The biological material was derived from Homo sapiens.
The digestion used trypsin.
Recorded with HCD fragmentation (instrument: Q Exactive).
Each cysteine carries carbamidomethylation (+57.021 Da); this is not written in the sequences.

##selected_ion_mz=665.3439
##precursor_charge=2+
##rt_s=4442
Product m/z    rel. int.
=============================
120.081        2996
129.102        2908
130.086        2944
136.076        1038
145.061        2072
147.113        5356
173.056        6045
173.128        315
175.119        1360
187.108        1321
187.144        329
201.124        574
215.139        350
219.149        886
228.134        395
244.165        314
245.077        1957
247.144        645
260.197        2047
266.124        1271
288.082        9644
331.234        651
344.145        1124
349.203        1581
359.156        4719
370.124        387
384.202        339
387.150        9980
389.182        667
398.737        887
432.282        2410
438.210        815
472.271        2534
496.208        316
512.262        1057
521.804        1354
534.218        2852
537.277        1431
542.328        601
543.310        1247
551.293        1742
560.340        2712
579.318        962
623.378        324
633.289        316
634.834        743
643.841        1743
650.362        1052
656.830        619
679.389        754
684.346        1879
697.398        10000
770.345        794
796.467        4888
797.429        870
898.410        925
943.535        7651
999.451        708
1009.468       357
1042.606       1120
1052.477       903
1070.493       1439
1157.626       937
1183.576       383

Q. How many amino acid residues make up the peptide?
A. The peptide has 11 residues.

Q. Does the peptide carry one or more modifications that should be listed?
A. Yes. To report: carbamylation on the N-terminus.

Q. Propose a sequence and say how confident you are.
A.
1) [+43.0058]-EDVFVHQTAIK (90%)

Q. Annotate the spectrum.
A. 120.08 imm. F, 129.10 y1-H2O, 130.09 y1-NH3, 145.06 a1, 147.11 y1, 173.06 b1, 219.15 int(VF-CO), 247.14 int(VF), 260.20 y2, 266.12 int(HQ), 288.08 b2, 331.23 y3, 349.20 y6^2, 359.16 a3, 384.20 int(FVH), 387.15 b3, 398.74 y7^2, 432.28 y4, 438.21 int(HQTA), 472.27 y8^2, 512.26 int(FVHQ), 521.80 y9^2, 534.22 b4, 542.33 y5-H2O, 543.31 y5-NH3, 560.34 y5, 579.32 y10^2, 633.29 b5, 656.83 precursor-NH3^2, 679.39 y6-H2O, 697.40 y6, 770.35 b6, 796.47 y7, 898.41 b7, 943.54 y8, 999.45 b8, 1042.61 y9, 1052.48 b9-H2O, 1070.49 b9, 1157.63 y10, 1183.58 b10

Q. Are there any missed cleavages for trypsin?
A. No site was missed.

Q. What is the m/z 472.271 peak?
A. The identity of the m/z 472.271 peak is y8^2: the last 8 residues (FVHQTAIK), charge 2+.

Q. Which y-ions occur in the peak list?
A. y1, y2, y3, y4, y5, y6, y7, y8, y9 and y10.

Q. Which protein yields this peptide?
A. Y-box-binding protein 1 (YBX1, P67809), residues 82 to 92 (shared; other genes: 2).